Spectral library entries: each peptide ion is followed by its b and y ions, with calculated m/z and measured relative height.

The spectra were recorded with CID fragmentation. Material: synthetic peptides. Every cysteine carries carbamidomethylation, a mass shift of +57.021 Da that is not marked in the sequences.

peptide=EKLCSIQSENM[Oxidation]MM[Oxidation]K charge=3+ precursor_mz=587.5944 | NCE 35
186.1181   1% [b3²⁺]
213.0980   1% [y3²⁺]
258.1448   3% [b2]
266.1334   1% [b4²⁺]
286.6157   1% [y4²⁺]
294.1482   7% [y2]
343.6371   33% [y5²⁺]
366.1915   10% [b6²⁺]
371.2289   6% [b3]
408.1584   10% [y6²⁺]
425.1887   18% [y3]
430.2207   31% [b7²⁺]
451.6745   56% [y7²⁺]
515.7037   69% [y8²⁺]
531.2595   15% [b4]
538.2581   34% [b9²⁺]
572.2241   27% [y4]
572.2458   27% [y9²⁺]
595.2795   1% [b10²⁺]
615.7618   30% [y10²⁺]
618.2916   7% [b5]
668.7972   11% [b11²⁺]
686.2670   81% [y5]
695.7771   22% [y11²⁺]
731.3756   33% [b6]
734.3174   8% [b12²⁺]
752.3192   26% [y12²⁺]
807.8351   63% [b13²⁺]
815.3096   31% [y6]
816.3666   12% [y13²⁺]
859.4342   21% [b7]
902.3416   100% [y7]
946.4662   5% [b8]
1030.4003   18% [y8]
1075.5088   3% [b9]
1189.5518   1% [b10]
1390.5470   1% [y11]

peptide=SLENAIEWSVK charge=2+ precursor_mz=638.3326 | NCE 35
201.1234   14% [b2]
246.1812   7% [y2]
330.1660   11% [b3]
333.2133   42% [y3]
381.2133   1% [y6²⁺]
416.7318   2% [y7²⁺]
444.2089   8% [b4]
515.2460   44% [b5]
519.2925   53% [y4]
538.2745   33% [y9²⁺]
594.8166   13% [y10²⁺]
628.3301   39% [b6]
648.3351   83% [y5]
757.3727   21% [b7]
761.4192   100% [y6]
832.4564   29% [y7]
943.4520   26% [b8]
946.4993   52% [y8]
1030.4840   10% [b9]
1075.5419   57% [y9]
1129.5524   20% [b10]
1188.6259   1% [y10]

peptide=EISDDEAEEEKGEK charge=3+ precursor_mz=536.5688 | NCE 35
167.0921   1% [y3²⁺]
231.1396   1% [y4²⁺]
243.1339   1% [b2]
276.1554   1% [y2]
330.1660   1% [b3]
333.1768   1% [y3]
360.1821   2% [y6²⁺]
424.7034   3% [y7²⁺]
445.1929   1% [b4]
460.2220   11% [y8²⁺]
461.2718   1% [y4]
524.7433   79% [y9²⁺]
560.2198   1% [b5]
582.2568   11% [y10²⁺]
590.3144   2% [y5]
638.2648   1% [b11²⁺]
639.7703   83% [y11²⁺]
683.2863   100% [y12²⁺]
719.3570   1% [y6]
739.8283   4% [y13²⁺]
760.2996   1% [b7]
848.3996   1% [y7]
889.3422   1% [b8]
1147.4274   1% [b10]
1278.5332   1% [y11]

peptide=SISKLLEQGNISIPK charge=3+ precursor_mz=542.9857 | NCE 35
201.1234   7% [b2]
208.6288   1% [b4²⁺]
222.6445   1% [y4²⁺]
244.1656   9% [y2]
265.1708   1% [b5²⁺]
279.1865   1% [y5²⁺]
288.1554   1% [b3]
321.7129   1% [b6²⁺]
336.2080   1% [y6²⁺]
357.2496   2% [y3]
364.7187   1% [y7²⁺]
386.2342   1% [b7²⁺]
416.2504   1% [b4]
428.7480   4% [y8²⁺]
444.2816   7% [y4]
450.2635   3% [b8²⁺]
478.7742   2% [b9²⁺]
493.2693   3% [y9²⁺]
529.3344   1% [b5]
535.7957   1% [b10²⁺]
557.3657   4% [y5]
592.3377   9% [b11²⁺]
606.3533   1% [y11²⁺]
635.8537   4% [b12²⁺]
642.4185   5% [b6]
670.4008   2% [y12²⁺]
671.4086   3% [y6]
692.3958   6% [b13²⁺]
713.9169   100% [y13²⁺]
728.4301   6% [y7]
740.9221   1% [b14²⁺]
770.4589   1% [y14²⁺]
771.4611   4% [b7]
856.4887   2% [y8]
899.5197   1% [b8]
956.5411   1% [b9]
985.5313   1% [y9]
1070.5841   1% [b10]
1098.6154   1% [y10]
1183.6681   1% [b11]
1211.6995   1% [y11]
1270.7002   1% [b12]

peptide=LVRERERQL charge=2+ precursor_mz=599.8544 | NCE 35
213.1598   1% [b2]
260.1605   3% [y2]
327.7059   3% [b5²⁺]
351.2063   4% [y5²⁺]
369.2609   32% [b3]
392.2272   3% [b6²⁺]
416.2616   30% [y3]
470.2778   62% [b7²⁺]
493.7781   1% [y7²⁺]
498.3035   27% [b4]
534.3071   77% [b8²⁺]
543.3123   100% [y8²⁺]
545.3042   16% [y4]
654.4045   50% [b5]
701.4053   17% [y5]
783.4471   14% [b6]
830.4479   11% [y6]

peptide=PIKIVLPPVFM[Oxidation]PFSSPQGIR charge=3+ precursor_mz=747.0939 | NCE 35
211.1441   1% [b2]
276.1994   1% [b5²⁺]
285.6715   1% [y5²⁺]
288.2030   1% [y2]
329.1876   2% [y6²⁺]
339.2391   2% [b3]
345.2245   1% [y3]
372.7036   1% [y7²⁺]
381.2678   1% [b7²⁺]
429.7942   1% [b8²⁺]
446.2378   1% [y8²⁺]
452.3231   3% [b4]
473.2831   1% [y4]
479.3284   3% [b9²⁺]
494.7642   25% [y9²⁺]
551.3915   6% [b5]
552.8626   7% [b10²⁺]
568.2819   13% [y10²⁺]
570.3358   15% [y5]
626.3803   38% [b11²⁺]
641.8161   14% [y11²⁺]
657.3679   10% [y6]
664.4756   58% [b6]
674.9067   3% [b12²⁺]
691.3503   5% [y12²⁺]
739.8766   2% [y13²⁺]
744.3999   1% [y7]
761.5284   4% [b7]
788.4030   100% [y14²⁺]
791.9569   2% [b14²⁺]
835.4730   3% [b15²⁺]
844.9451   4% [y15²⁺]
858.5811   2% [b8]
883.9993   2% [b16²⁺]
891.4683   5% [y8]
894.4793   16% [y16²⁺]
948.0286   3% [b17²⁺]
957.6495   16% [b9]
976.5394   2% [b18²⁺]
988.5211   64% [y9]
1015.0688   8% [y18²⁺]
1033.0814   3% [b19²⁺]
1071.6108   2% [y19²⁺]
1104.7180   6% [b10]
1135.5564   5% [y10]
1251.7534   9% [b11]
1282.6249   3% [y11]
1348.8062   1% [b12]
1381.6932   1% [y12]
1575.7988   1% [y14]

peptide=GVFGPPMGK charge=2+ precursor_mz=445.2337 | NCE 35
147.1128   1% [y1]
157.0972   9% [b2]
204.1343   2% [y2]
265.1438   1% [y5²⁺]
304.1656   12% [b3]
335.1747   1% [y3]
361.1870   22% [b4]
367.1887   100% [y7²⁺]
416.7229   8% [y8²⁺]
432.2275   2% [y4]
458.2398   1% [b5]
529.2803   31% [y5]
555.2925   1% [b6]
586.3018   32% [y6]
686.3331   3% [b7]
733.3702   52% [y7]
743.3545   1% [b8]
832.4386   1% [y8]

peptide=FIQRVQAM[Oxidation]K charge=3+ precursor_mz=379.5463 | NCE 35
147.1128   1% [y1]
183.0963   1% [y3²⁺]
247.1256   1% [y4²⁺]
261.1598   10% [b2]
273.1634   1% [b4²⁺]
294.1482   1% [y2]
296.6598   1% [y5²⁺]
322.6976   1% [b5²⁺]
365.1853   2% [y3]
374.7104   3% [y6²⁺]
386.7269   1% [b6²⁺]
389.2183   1% [b3]
422.2454   1% [b7²⁺]
438.7396   100% [y7²⁺]
493.2439   1% [y4]
495.2817   10% [y8²⁺]
495.7631   10% [b8²⁺]
545.3195   1% [b4]
592.3123   1% [y5]
644.3879   1% [b5]
748.4134   1% [y6]
772.4464   1% [b6]
843.4835   1% [b7]

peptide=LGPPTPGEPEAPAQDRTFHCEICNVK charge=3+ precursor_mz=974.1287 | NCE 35
317.1731   1% [y5²⁺]
360.2242   1% [y3]
365.2183   1% [b4]
466.2660   4% [b5]
520.2548   1% [y4]
563.3188   1% [b6]
603.7734   1% [y9²⁺]
620.3402   1% [b7]
633.3389   2% [y5]
654.2972   1% [y10²⁺]
732.3477   6% [y11²⁺]
749.3828   6% [b8]
762.3815   2% [y6]
789.8612   1% [y12²⁺]
807.3995   1% [b16²⁺]
889.4091   2% [y14²⁺]
922.4121   2% [y7]
931.4576   3% [b18²⁺]
999.9871   1% [b19²⁺]
1037.9753   1% [y17²⁺]
1046.5153   2% [b11]
1059.4711   3% [y8]
1080.0023   1% [b20²⁺]
1086.5017   46% [y18²⁺]
1143.5681   1% [b12]
1144.5237   2% [b21²⁺]
1151.0229   3% [y19²⁺]
1179.5337   8% [y20²⁺]
1201.0657   1% [b22²⁺]
1206.5394   2% [y9]
1214.6052   1% [b13]
1228.0601   100% [y21²⁺]
1278.5840   8% [y22²⁺]
1281.0811   1% [b23²⁺]
1307.5872   1% [y10]
1327.1104   38% [y23²⁺]
1338.1025   1% [b24²⁺]
1342.6637   1% [b14]
1375.6367   2% [y24²⁺]
1387.6367   1% [b25²⁺]
1404.1475   1% [y25²⁺]
1457.6907   1% [b15]
1463.6882   1% [y11]
1578.7152   1% [y12]
1613.7919   1% [b16]
1714.8395   1% [b17]
1861.9080   1% [b18]
1874.8636   1% [y15]
1945.9008   1% [y16]

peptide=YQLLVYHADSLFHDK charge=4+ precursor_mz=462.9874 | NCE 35
147.1128   3% [y1]
200.1030   2% [y3²⁺]
262.1397   2% [y2]
273.6372   3% [y4²⁺]
292.1292   31% [b2]
330.1792   1% [y5²⁺]
357.1736   4% [y9³⁺]
373.6952   9% [y6²⁺]
399.1987   6% [y3]
405.2133   6% [b3]
411.5280   5% [y10³⁺]
431.2087   1% [y7²⁺]
444.5508   9% [y11³⁺]
459.2476   1% [b7²⁺]
466.7273   1% [y8²⁺]
482.2455   23% [y12³⁺]
494.7662   1% [b8²⁺]
518.2973   1% [b4]
519.9402   100% [y13³⁺]
529.9366   1% [b13³⁺]
535.2567   8% [y9²⁺]
546.2671   10% [y4]
552.2797   2% [b9²⁺]
562.6264   7% [y14³⁺]
568.2790   6% [b14³⁺]
595.7957   5% [b10²⁺]
616.7884   34% [y10²⁺]
617.3657   34% [b5]
652.3377   1% [b11²⁺]
659.3511   1% [y5]
666.3226   97% [y11²⁺]
722.8646   19% [y12²⁺]
725.8719   1% [b12²⁺]
746.3832   2% [y6]
779.4066   1% [y13²⁺]
780.4291   1% [b6]
843.4359   1% [y14²⁺]
861.4101   1% [y7]
917.4880   1% [b7]
932.4472   1% [y8]
988.5251   1% [b8]
1069.5061   1% [y9]
1190.5841   1% [b10]
1303.6681   1% [b11]